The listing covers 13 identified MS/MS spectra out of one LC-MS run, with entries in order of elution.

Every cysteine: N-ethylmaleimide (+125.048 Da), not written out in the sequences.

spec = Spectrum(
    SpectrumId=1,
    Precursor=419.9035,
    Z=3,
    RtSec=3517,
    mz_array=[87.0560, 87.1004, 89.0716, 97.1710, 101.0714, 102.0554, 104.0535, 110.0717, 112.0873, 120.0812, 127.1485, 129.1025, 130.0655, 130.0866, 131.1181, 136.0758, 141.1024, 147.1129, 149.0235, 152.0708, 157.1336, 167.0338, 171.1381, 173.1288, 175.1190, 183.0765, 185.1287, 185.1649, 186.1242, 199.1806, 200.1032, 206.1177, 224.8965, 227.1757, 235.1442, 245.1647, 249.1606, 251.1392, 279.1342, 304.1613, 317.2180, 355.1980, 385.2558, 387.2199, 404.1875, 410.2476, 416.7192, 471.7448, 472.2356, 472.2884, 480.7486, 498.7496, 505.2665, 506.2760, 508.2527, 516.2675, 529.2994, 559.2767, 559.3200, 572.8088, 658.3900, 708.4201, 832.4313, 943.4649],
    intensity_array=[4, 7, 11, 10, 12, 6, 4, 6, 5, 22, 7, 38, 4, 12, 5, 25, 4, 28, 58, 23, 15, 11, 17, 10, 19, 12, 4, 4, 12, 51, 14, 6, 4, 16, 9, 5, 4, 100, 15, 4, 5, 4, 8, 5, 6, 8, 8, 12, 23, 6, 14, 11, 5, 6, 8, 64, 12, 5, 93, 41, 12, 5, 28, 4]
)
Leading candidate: ILAQGGEKWQK [high]
Mods: none
Monoisotopic mass: 1256.6877 Da
Error: +0.8 ppm
Share of listed intensity explained: 35%
Order not shown by the fragments: G5-Q10
Fragment assignments:
imm(Q) 101.0714
imm(E) 102.0554
y(1)-18 129.1025
y(1)-17 130.0866
y(1) 147.1129
a(2) 199.1806
b(2) 227.1757
y(7)^2 416.7192
y(8)-18^2 471.7448
y(8)-17^2 472.2356
y(8)^2 480.7486
y(9)^2 516.2675
y(10)^2 572.8088
y(7) 832.4313
y(8)-17 943.4649

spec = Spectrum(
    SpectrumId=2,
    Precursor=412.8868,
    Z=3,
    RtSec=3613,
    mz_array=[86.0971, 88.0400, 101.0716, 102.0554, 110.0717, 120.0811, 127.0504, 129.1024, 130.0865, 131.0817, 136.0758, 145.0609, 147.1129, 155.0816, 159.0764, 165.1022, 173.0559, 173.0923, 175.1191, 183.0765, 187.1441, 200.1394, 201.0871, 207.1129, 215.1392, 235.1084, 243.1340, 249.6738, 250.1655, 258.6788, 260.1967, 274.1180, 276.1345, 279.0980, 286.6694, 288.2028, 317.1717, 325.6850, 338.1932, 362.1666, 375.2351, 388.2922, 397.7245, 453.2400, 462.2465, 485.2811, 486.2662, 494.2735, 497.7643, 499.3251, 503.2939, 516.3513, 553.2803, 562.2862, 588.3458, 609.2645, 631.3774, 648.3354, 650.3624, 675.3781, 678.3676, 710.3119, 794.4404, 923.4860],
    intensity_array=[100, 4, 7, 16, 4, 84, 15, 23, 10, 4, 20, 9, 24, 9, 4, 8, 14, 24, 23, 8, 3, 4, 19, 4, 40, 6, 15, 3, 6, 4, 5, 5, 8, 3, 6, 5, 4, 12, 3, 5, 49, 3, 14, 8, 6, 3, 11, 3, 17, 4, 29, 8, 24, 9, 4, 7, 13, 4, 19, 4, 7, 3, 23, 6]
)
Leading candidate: LEAEYDQKLK [high]
Mods: none
Monoisotopic mass: 1235.6398 Da
Error: -1.0 ppm
Share of listed intensity explained: 55%
Protein: Regulator of nonsense transcripts 1 homolog (Upf1, Q9VYS3)
Order not shown by the fragments: none
Fragment assignments:
imm(L/I) 86.0971
imm(D) 88.0400
imm(Q) 101.0716
imm(E) 102.0554
y(1)-18 129.1024
y(1)-17 130.0865
imm(Y) 136.0758
y(1) 147.1129
int. EA-28 173.0923
int. EA-18 183.0765
int. EA 201.0871
a(2) 215.1392
b(2) 243.1340
y(4)-17^2 250.1655
y(4)^2 258.6788
y(2) 260.1967
int. YD 279.0980
y(3) 388.2922
y(6)^2 397.7245
y(7)-18^2 453.2400
y(7)^2 462.2465
y(8)^2 497.7643
y(4)-17 499.3251
y(4) 516.3513
y(9)-18^2 553.2803
y(9)^2 562.2862
y(5) 631.3774
y(6) 794.4404
y(7) 923.4860

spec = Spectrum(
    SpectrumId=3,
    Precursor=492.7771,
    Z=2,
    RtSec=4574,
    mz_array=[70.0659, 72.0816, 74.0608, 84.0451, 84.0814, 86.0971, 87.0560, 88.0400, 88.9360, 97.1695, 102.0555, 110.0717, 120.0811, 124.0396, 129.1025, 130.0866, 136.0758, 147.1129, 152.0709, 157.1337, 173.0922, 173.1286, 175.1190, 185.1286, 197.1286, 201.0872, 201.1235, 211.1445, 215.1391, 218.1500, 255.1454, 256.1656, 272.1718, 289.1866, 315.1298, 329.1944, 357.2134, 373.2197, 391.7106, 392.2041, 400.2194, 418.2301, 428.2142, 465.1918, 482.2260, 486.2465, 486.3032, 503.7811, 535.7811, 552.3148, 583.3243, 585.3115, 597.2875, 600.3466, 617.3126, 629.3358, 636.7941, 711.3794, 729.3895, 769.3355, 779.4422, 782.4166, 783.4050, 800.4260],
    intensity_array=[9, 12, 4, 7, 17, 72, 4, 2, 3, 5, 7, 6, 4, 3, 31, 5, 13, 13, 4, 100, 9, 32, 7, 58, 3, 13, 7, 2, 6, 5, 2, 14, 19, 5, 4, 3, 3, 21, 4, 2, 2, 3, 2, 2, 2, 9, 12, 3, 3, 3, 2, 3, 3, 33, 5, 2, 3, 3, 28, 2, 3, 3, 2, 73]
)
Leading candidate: ALAENLTPR [high]
Mods: none
Monoisotopic mass: 983.5400 Da
Error: -0.4 ppm
Share of listed intensity explained: 70%
Protein: Methionine--tRNA ligase, cytoplasmic (MetRS, A1ZBE9)
Order not shown by the fragments: A1-L2
Fragment assignments:
imm(P) 70.0659
imm(T) 74.0608
imm(E-18) 84.0451
imm(L/I) 86.0971
imm(N) 87.0560
imm(E) 102.0555
a(2) 157.1337
int. AE-28 173.0922
y(1) 175.1190
b(2) 185.1286
int. LT-18 197.1286
int. AE 201.0872
int. LT 215.1391
y(2)-17 255.1454
b(3) 256.1656
y(2) 272.1718
int. AEN 315.1298
y(3) 373.2197
y(7)-18^2 391.7106
y(7)-17^2 392.2041
int. LAEN 428.2142
b(5)-17 482.2260
y(4) 486.3032
y(5)-17 583.3243
y(5) 600.3466
y(6)-18 711.3794
y(6) 729.3895
y(7)-18 782.4166
y(7)-17 783.4050
y(7) 800.4260

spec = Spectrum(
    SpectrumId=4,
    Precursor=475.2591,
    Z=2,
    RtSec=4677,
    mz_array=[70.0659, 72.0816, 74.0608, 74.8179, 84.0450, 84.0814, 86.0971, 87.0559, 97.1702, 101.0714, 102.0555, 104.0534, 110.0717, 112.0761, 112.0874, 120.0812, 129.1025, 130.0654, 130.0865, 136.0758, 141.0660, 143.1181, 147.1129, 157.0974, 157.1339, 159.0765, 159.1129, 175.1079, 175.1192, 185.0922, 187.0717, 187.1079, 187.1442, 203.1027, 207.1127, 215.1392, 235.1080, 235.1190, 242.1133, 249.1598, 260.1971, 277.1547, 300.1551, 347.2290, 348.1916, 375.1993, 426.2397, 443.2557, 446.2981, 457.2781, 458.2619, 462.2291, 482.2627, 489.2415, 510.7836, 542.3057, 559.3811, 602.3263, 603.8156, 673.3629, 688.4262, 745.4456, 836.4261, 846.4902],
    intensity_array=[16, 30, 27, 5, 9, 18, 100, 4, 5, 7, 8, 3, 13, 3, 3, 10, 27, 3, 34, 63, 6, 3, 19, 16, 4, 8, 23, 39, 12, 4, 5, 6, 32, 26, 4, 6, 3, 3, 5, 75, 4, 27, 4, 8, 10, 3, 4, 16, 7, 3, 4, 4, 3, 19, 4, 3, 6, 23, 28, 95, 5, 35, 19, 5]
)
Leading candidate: LYALNAER [high]
Mods: none
Monoisotopic mass: 948.5029 Da
Error: +0.8 ppm
Share of listed intensity explained: 47%
Protein: Serine/threonine-protein phosphatase 4 regulatory subunit 3 (flfl, Q9VFS5)
Order not shown by the fragments: A6-E7
Fragment assignments:
imm(E-18) 84.0450
imm(L/I) 86.0971
imm(N) 87.0559
imm(E) 102.0555
imm(R-17) 112.0874
imm(Y) 136.0758
y(1) 175.1192
int. YA-28 207.1127
int. YA 235.1080
a(2) 249.1598
b(2) 277.1547
b(3) 348.1916
y(3) 375.1993
y(4) 489.2415
y(5) 602.3263
y(6) 673.3629
y(7) 836.4261
Likely also present: TTGEIVSIK (2+, m/z 474.27): y(1) 147.1129, b(2) 203.1027, y(2) 260.1971, y(3) 347.2290, y(4) 446.2981, y(5) 559.3811, y(6) 688.4262, y(7) 745.4456, y(8) 846.4902

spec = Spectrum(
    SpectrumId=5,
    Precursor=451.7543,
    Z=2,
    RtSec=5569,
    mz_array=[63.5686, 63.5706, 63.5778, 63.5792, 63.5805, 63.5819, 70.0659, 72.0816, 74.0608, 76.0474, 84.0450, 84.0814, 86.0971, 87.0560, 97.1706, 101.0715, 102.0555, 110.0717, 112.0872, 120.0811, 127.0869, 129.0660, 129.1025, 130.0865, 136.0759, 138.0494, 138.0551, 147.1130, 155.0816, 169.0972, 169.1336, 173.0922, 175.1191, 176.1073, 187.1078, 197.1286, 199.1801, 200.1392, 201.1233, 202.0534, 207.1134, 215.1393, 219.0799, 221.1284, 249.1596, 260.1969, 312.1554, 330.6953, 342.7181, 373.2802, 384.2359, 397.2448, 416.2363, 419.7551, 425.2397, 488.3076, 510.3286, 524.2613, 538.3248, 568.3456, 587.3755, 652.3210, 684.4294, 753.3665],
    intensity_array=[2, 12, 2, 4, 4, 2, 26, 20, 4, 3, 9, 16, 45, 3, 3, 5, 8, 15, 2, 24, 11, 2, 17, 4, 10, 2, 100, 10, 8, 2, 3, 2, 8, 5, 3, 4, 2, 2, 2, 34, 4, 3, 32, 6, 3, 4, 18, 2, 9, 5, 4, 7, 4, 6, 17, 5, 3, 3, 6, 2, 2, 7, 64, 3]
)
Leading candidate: AM(ox)PVDILK [high]
Mods: oxidation on M2
Monoisotopic mass: 901.4943 Da
Error: -0.3 ppm
Share of listed intensity explained: 48%
Protein: E3 ubiquitin-protein ligase listerin (Ltn1, Q9VW09)
Order not shown by the fragments: none
Fragment assignments:
imm(P) 70.0659
imm(V) 72.0816
imm(K-17) 84.0814
imm(L/I) 86.0971
y(1)-18 129.1025
y(1)-17 130.0865
y(1) 147.1130
b(2)-64 155.0816
b(2) 219.0799
y(2) 260.1969
int. PVD 312.1554
y(6)^2 342.7181
y(3) 373.2802
y(7)-64^2 384.2359
y(7)^2 416.2363
precursor-64^2 419.7551
int. PVDI 425.2397
y(4) 488.3076
int. PVDIL 538.3248
y(5) 587.3755
y(6) 684.4294

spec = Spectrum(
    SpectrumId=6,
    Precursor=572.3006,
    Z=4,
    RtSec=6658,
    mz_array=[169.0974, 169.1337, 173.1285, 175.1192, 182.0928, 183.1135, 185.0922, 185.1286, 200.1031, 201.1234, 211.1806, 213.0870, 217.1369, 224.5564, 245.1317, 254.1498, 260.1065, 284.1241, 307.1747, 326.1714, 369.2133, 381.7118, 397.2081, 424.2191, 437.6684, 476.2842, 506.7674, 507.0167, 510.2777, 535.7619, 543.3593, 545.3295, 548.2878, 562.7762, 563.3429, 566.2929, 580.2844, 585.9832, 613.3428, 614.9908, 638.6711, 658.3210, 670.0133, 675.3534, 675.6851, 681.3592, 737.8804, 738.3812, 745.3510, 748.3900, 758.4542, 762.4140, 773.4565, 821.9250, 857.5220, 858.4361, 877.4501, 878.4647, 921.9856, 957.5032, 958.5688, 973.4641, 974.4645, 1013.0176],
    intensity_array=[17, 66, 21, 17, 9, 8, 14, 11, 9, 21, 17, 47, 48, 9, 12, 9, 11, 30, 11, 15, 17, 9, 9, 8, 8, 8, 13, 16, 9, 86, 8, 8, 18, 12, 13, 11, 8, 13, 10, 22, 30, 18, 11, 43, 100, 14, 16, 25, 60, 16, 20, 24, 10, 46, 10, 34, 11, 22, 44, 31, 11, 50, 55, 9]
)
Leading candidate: LMQASIFVRPHETYHVTTR [high]
Mods: none
Monoisotopic mass: 2285.1739 Da
Error: -0.3 ppm
Share of listed intensity explained: 27%
Order not shown by the fragments: L1-M2, V8-E12, T13-Y14, V16-T18
Fragment assignments:
y(1) 175.1192
a(2) 217.1369
b(2) 245.1317
y(5)^2 307.1747
y(4) 476.2842
y(13)^3 548.2878
y(14)^3 585.9832
y(5) 613.3428
y(15)^3 614.9908
y(16)^3 638.6711
y(17)^3 681.3592
y(12)^2 748.3900
y(13)^2 821.9250
y(7) 877.4501
y(14)^2 878.4647
y(15)^2 921.9856
y(16)^2 957.5032
y(17)-17^2 1013.0176
Likely also present: APDLSSFNYK (2+, m/z 571.28): b(2) 169.0974, b(3) 284.1241, b(4) 397.2081, y(3) 424.2191, y(5) 658.3210, y(6) 745.3510, y(7) 858.4361, y(8) 973.4641

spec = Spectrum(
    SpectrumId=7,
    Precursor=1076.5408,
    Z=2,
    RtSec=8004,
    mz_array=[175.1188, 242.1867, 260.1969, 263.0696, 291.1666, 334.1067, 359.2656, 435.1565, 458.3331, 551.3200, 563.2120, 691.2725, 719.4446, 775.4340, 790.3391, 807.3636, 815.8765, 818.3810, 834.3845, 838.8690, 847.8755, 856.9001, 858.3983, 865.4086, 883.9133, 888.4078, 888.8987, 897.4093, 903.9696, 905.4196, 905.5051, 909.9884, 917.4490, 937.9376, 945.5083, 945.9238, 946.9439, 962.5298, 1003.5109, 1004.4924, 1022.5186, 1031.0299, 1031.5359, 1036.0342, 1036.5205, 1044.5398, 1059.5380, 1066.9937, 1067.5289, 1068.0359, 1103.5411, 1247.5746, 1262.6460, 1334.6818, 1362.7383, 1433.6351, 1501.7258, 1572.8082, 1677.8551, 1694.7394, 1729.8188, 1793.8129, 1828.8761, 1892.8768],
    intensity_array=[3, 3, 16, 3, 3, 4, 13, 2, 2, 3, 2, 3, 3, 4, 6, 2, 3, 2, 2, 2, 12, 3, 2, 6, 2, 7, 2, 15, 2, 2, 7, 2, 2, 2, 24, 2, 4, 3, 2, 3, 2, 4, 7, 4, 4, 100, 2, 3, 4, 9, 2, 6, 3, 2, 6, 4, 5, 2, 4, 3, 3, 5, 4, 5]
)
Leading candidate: M(ox)DATQQVSVRDGEFNVVLK [high]
Mods: oxidation on M1
Monoisotopic mass: 2151.0630 Da
Error: +1.9 ppm
Share of listed intensity explained: 76%
Order not shown by the fragments: M1-D2, S8-D11, G12-E13, F14-N15, L18-K19
Fragment assignments:
y(2)-18 242.1867
y(2) 260.1969
b(2) 263.0696
b(3) 334.1067
y(3) 359.2656
b(4) 435.1565
y(4) 458.3331
b(5) 563.2120
b(6) 691.2725
y(6) 719.4446
b(7) 790.3391
b(15)-18^2 838.8690
b(15)^2 847.8755
b(16)-18^2 888.4078
b(16)-17^2 888.8987
b(16)^2 897.4093
y(8) 905.5051
y(16)^2 909.9884
b(17)-18^2 937.9376
y(17)^2 945.5083
b(17)^2 946.9439
y(9)-17 1003.5109
precursor-64^2 1044.5398
precursor-18^2 1067.5289
precursor-18^2 M+1 1068.0359
b(11) 1247.5746
y(12) 1362.7383
b(13) 1433.6351
b(15) 1694.7394
b(16)-64 1729.8188
b(16) 1793.8129
b(17)-64 1828.8761
b(17) 1892.8768

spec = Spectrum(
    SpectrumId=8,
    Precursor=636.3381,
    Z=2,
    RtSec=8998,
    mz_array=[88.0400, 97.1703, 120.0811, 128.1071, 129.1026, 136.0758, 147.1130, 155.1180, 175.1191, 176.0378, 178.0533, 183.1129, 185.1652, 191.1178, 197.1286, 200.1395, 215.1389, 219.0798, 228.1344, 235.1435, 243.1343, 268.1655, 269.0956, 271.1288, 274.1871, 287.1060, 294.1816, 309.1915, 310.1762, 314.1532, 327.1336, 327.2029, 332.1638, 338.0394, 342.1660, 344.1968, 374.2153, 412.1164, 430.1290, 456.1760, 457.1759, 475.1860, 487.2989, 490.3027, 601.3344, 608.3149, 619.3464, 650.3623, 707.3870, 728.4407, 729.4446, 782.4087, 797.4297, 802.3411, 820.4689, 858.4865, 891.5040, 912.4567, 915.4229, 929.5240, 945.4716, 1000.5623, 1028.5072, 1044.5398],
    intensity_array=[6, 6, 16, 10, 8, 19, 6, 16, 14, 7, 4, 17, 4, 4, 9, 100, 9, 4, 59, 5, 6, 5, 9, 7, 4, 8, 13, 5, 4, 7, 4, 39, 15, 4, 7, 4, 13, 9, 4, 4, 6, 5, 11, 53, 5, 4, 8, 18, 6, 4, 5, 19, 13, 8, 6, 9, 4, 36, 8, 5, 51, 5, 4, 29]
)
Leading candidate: NLVYYEPVFK [high]
Mods: none
Monoisotopic mass: 1270.6598 Da
Error: +1.5 ppm
Share of listed intensity explained: 56%
Order not shown by the fragments: N1-L2, P7-V8
Fragment assignments:
imm(F) 120.0811
y(1)-18 129.1026
imm(Y) 136.0758
y(1) 147.1130
int. PV 197.1286
a(2) 200.1395
b(2) 228.1344
y(2) 294.1816
b(3)-18 309.1915
y(5)^2 310.1762
int. YY 327.1336
b(3) 327.2029
int. PVF 344.1968
int. YYE 456.1760
y(4) 490.3027
y(5)-18 601.3344
y(5) 619.3464
y(6) 782.4087
y(7) 945.4716
y(8) 1044.5398

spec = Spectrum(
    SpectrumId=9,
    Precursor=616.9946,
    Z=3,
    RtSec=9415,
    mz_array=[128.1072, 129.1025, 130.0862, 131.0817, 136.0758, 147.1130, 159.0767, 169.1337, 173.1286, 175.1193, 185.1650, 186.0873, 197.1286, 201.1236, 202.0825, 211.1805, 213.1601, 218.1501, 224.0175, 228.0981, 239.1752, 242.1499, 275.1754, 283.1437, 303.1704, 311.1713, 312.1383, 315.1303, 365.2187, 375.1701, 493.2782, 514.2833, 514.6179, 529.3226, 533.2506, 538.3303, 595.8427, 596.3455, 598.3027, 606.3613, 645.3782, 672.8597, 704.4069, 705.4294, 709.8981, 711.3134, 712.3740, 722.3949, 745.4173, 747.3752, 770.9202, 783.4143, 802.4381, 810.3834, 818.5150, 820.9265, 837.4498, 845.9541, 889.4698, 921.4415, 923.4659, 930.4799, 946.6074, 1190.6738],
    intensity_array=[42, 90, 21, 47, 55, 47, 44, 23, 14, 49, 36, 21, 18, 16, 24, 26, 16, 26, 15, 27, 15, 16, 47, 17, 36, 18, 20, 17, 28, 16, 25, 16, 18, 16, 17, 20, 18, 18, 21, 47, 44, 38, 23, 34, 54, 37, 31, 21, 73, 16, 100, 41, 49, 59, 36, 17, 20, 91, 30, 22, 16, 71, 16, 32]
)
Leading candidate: ASSNAEVDEKLVLQFAK [high]
Mods: none
Monoisotopic mass: 1847.9629 Da
Error: -0.5 ppm
Share of listed intensity explained: 52%
Protein: E1 ubiquitin-activating enzyme (Uba1, Q8T0L3)
Order not shown by the fragments: none
Fragment assignments:
y(1)-18 129.1025
y(1)-17 130.0862
a(2) 131.0817
y(1) 147.1130
b(2) 159.0767
int. LV-28 185.1650
int. NA 186.0873
y(2)-17 201.1236
int. SN 202.0825
int. LV 213.1601
y(2) 218.1501
b(3)-18 228.0981
int. LQ 242.1499
int. NAE 315.1303
y(3) 365.2187
y(4) 493.2782
y(9)-18^2 529.3226
y(9)^2 538.3303
y(10)^2 595.8427
y(10)^2 M+1 596.3455
y(5) 606.3613
y(11)^2 645.3782
y(6) 705.4294
y(12)^2 709.8981
y(13)^2 745.4173
y(14)^2 802.4381
y(7) 818.5150
y(15)^2 845.9541
y(16)^2 889.4698
y(8) 946.6074
y(10) 1190.6738

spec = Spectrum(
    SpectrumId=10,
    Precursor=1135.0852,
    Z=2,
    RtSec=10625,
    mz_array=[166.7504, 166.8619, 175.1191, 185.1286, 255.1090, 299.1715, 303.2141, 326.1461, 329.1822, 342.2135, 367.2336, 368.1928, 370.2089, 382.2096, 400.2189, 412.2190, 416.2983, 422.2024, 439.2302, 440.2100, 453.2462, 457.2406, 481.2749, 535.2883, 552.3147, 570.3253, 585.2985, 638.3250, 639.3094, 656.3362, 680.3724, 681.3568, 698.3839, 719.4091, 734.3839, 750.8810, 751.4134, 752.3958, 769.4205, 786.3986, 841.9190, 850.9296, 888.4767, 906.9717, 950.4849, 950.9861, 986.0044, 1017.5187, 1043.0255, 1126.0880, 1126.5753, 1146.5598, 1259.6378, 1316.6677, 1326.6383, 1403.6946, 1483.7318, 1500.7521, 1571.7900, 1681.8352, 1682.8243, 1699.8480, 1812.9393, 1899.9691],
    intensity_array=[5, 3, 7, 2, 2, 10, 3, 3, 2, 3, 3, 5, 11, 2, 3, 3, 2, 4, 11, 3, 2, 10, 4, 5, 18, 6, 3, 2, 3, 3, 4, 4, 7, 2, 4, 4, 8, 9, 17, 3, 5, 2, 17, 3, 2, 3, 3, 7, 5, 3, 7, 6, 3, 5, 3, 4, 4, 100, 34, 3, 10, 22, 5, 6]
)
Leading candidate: ALNASIQAPSGLEEPCFLKR [high]
Mods: only the fixed ones
Monoisotopic mass: 2268.1573 Da
Error: -0.6 ppm
Share of listed intensity explained: 86%
Order not shown by the fragments: A1-L2, P15-F17
Fragment assignments:
y(1) 175.1191
b(2) 185.1286
b(3) 299.1715
y(2) 303.2141
int. SIQ 329.1822
a(4) 342.2135
b(4) 370.2089
int. ASIQ 400.2189
y(3) 416.2983
b(5)-18 439.2302
b(5)-17 440.2100
b(5) 457.2406
b(6)-18 552.3147
b(6) 570.3253
b(7)-18 680.3724
b(7)-17 681.3568
b(7) 698.3839
y(12)^2 750.8810
b(8)-18 751.4134
b(8)-17 752.3958
b(8) 769.4205
y(13)^2 786.3986
y(14)-17^2 841.9190
y(6) 888.4767
y(15)^2 906.9717
y(16)^2 950.4849
y(16)^2 M+1 950.9861
y(17)^2 986.0044
y(7) 1017.5187
y(18)^2 1043.0255
precursor-18^2 1126.0880
precursor-17^2 1126.5753
y(8) 1146.5598
y(9) 1259.6378
y(10) 1316.6677
y(11) 1403.6946
y(12)-17 1483.7318
y(12) 1500.7521
y(13) 1571.7900
y(14)-18 1681.8352
y(14)-17 1682.8243
y(14) 1699.8480
y(15) 1812.9393
y(16) 1899.9691

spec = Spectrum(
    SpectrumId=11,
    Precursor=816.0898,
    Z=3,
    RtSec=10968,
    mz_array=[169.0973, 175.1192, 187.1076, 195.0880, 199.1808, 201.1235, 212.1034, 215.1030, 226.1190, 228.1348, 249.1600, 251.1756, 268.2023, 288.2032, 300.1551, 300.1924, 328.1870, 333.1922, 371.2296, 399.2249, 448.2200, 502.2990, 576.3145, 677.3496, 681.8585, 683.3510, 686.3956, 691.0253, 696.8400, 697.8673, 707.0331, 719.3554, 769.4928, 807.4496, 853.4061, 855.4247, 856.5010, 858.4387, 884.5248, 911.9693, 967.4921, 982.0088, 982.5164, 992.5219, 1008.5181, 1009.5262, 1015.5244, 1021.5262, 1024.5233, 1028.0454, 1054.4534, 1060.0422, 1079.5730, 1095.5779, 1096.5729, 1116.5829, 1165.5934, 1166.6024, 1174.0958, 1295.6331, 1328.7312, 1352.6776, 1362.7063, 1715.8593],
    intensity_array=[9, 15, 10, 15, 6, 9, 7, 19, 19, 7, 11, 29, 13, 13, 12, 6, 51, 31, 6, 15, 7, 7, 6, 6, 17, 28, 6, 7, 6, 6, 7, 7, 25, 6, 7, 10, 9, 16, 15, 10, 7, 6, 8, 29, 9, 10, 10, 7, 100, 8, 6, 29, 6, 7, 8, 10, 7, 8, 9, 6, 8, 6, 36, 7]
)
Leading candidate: VDIAPQITEALLKEM(ox)SDKDWK [high]
Mods: oxidation on M15
Monoisotopic mass: 2445.2461 Da
Error: +0.6 ppm
Share of listed intensity explained: 51%
Order not shown by the fragments: P5-Q6, T8-L11, L12-K13, E14-D17, W20-K21
Fragment assignments:
int. AP 169.0973
a(2) 187.1076
b(2) 215.1030
int. PQ 226.1190
int. DIA 300.1551
a(3) 300.1924
b(3) 328.1870
y(2) 333.1922
a(4) 371.2296
b(4) 399.2249
y(3) 448.2200
y(4) 576.3145
y(18)^3 707.0331
y(14)^2 855.4247
y(15)^2 911.9693
y(17)-64^2 992.5219
y(17)-18^2 1015.5244
b(10)-17 1021.5262
y(17)^2 1024.5233
y(18)-64^2 1028.0454
y(8) 1054.4534
y(18)^2 1060.0422
y(19)^2 1116.5829
y(20)-17^2 1165.5934
y(20)^2 1174.0958
y(10) 1295.6331

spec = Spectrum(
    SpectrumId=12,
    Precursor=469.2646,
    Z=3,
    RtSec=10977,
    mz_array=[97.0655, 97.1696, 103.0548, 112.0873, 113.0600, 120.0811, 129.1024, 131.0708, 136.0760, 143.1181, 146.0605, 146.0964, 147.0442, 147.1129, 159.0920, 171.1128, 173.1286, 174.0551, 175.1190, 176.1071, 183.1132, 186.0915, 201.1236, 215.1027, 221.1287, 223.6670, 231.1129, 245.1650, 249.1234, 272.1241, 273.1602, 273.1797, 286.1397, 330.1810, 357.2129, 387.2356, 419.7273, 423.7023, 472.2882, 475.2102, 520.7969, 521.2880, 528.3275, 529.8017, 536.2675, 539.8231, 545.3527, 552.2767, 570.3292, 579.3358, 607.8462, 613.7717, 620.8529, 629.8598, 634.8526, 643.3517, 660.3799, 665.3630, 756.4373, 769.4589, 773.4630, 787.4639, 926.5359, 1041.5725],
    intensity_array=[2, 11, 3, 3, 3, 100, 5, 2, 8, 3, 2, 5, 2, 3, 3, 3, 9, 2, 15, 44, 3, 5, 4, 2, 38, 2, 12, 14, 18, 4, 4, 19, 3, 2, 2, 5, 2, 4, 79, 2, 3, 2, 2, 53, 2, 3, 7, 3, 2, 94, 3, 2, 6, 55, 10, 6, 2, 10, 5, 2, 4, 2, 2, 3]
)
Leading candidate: FTVDGIIDTLRR [high]
Mods: none
Monoisotopic mass: 1404.7725 Da
Error: -0.4 ppm
Share of listed intensity explained: 78%
Protein: Myosin heavy chain-like, isoform B (Mhcl, Q8INC3)
Order not shown by the fragments: G5-I6, T9-R11
Fragment assignments:
imm(R-17) 112.0873
imm(F) 120.0811
int. GI-28 143.1181
int. GI 171.1128
int. TV-28 173.1286
y(1) 175.1190
int. TV-18 183.1132
int. TV 201.1236
int. VD 215.1027
a(2) 221.1287
b(2)-18 231.1129
b(2) 249.1234
int. VDG 272.1241
y(4)^2 273.1797
int. DGI 286.1397
b(3)-18 330.1810
y(6)^2 387.2356
y(8)^2 472.2882
y(9)-18^2 520.7969
y(9)-17^2 521.2880
y(4)-17 528.3275
y(9)^2 529.8017
y(4) 545.3527
y(10)-18^2 570.3292
y(10)^2 579.3358
y(11)-18^2 620.8529
y(11)^2 629.8598
y(5)-17 643.3517
y(5) 660.3799
y(6)-17 756.4373
y(6) 773.4630
y(8)-17 926.5359
y(9)-17 1041.5725

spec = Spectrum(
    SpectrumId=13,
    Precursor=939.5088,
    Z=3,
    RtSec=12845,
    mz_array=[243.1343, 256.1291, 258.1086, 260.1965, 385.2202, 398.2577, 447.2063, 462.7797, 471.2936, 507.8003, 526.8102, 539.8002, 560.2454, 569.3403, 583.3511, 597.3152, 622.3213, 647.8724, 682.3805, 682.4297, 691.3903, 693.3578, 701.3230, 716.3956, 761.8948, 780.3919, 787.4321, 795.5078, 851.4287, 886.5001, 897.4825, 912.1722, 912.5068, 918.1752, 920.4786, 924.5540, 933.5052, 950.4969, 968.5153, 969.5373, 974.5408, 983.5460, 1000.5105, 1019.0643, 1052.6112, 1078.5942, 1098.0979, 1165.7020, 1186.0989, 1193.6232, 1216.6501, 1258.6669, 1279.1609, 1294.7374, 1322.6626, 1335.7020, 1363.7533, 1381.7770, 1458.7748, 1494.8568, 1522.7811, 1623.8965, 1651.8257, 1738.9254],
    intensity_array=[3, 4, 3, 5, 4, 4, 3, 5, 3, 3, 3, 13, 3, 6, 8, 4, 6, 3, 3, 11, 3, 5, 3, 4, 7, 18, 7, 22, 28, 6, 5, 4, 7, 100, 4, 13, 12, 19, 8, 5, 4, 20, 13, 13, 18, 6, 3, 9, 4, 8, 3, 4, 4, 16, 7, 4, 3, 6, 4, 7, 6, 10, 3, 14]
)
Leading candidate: RVELALIEQLESLEDKVASASM(ox)QLK [high]
Mods: oxidation on M22
Monoisotopic mass: 2815.5001 Da
Error: +1.6 ppm
Share of listed intensity explained: 89%
Protein: Toutatis, isoform E (tou, A8DYA3)
Order not shown by the fragments: R1-E3, L4-A5, S21-Q23
Fragment assignments:
int. EL 243.1343
int. EQ 258.1086
y(2) 260.1965
b(3) 385.2202
b(7)^2 398.2577
b(8)^2 462.7797
y(4)-64 471.2936
y(10)-64^2 507.8003
b(9)^2 526.8102
y(10)^2 539.8002
b(5) 569.3403
b(10)^2 583.3511
y(11)^2 597.3152
y(5) 622.3213
b(11)^2 647.8724
b(12)-18^2 682.3805
b(6) 682.4297
b(12)^2 691.3903
y(6) 693.3578
y(7)-64 716.3956
y(14)^2 761.8948
y(7) 780.3919
y(8)-64 787.4321
b(7) 795.5078
y(8) 851.4287
y(9)-64 886.5001
precursor-64^3 918.1752
b(8) 924.5540
precursor-18^3 933.5052
y(9) 950.4969
b(17)-18^2 974.5408
b(17)^2 983.5460
b(18)^2 1019.0643
b(9) 1052.6112
y(10) 1078.5942
b(20)^2 1098.0979
b(10) 1165.7020
y(11) 1193.6232
y(22)^2 1216.6501
y(12)-64 1258.6669
b(23)^2 1279.1609
b(11) 1294.7374
y(12) 1322.6626
b(24)^2 1335.7020
b(12)-18 1363.7533
b(12) 1381.7770
y(14)-64 1458.7748
b(13) 1494.8568
y(14) 1522.7811
b(14) 1623.8965
y(15) 1651.8257
b(15) 1738.9254

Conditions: The origin of the sample is Drosophila melanogaster. Conditions of this sample: strain: S2R+; material: cells; genotype: control knockdown (lacZ dsRNA). Digested with trypsin. How were the spectra acquired? On Q Exactive Plus, using HCD.